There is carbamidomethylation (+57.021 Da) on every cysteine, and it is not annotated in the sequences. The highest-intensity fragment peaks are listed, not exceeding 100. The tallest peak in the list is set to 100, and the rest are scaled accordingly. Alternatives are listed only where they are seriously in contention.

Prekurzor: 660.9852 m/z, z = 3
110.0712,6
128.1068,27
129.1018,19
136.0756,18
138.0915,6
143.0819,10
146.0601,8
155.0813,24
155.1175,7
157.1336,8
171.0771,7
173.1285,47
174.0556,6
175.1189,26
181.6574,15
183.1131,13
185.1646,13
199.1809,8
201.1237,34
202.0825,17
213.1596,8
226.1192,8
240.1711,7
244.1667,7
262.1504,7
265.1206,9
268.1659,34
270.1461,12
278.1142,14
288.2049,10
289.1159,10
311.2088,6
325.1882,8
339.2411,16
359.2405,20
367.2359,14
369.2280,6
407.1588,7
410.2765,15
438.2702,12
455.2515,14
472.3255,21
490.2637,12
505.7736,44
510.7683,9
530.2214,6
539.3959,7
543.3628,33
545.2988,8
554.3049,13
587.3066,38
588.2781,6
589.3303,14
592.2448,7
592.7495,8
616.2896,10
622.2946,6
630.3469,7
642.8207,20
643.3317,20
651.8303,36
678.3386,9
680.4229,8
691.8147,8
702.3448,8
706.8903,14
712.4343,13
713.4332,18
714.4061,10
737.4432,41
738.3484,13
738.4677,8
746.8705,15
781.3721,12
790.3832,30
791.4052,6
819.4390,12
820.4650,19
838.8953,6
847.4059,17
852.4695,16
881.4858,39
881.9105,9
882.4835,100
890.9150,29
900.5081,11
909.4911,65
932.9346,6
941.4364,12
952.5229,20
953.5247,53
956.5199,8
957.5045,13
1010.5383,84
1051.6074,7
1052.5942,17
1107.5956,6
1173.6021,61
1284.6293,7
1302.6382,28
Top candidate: VTSNSW[Trp->Kynurenin]EYTGDGHALALR, probability 90%
Mods: oxidation to kynurenine on W6; Molecular formula: C85H129N25O30; Mass error: +0.0 ppm; Backbone bonds with an ion: 17 of 17; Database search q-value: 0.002; Taxon: Mycobacterium tuberculosis; Residues the ladder does not order: none
Peak labels:
175.1189 y1
288.2049 y2
359.2405 y3
472.3255 y4
543.3628 y5
680.4229 y6
737.4432 y7
369.2280 y7++
852.4695 y8
909.4911 y9
455.2515 y9++
1010.5383 y10
505.7736 y10++
1173.6021 y11
587.3066 y11++
1302.6382 y12
651.8303 y12++
746.8705 y13++
790.3832 y14++
847.4059 y15++
890.9150 y16++
941.4364 y17++
201.1237 b2
1284.6293 y12-H2O
642.8207 y12-H2O++
738.3484 y13-NH3++
781.3721 y14-H2O++
838.8953 y15-NH3++
881.9105 y16-H2O++
932.9346 y17-NH3++
183.1131 b2-H2O
270.1461 b3-H2O
173.1285 a2
202.0825 int. SN
265.1206 int. YT
278.1142 int. SW[Trp->Kynurenin]
289.1159 int. SNS
407.1588 int. SW[Trp->Kynurenin]E
110.0712 imm H
136.0756 imm Y

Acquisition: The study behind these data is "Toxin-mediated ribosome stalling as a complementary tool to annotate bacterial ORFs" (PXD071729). This one is from Mycobacterium tuberculosis H37Rv. The peptides result from digestion with trypsin. The mass spectrometer used for acquisition was Orbitrap Eclipse.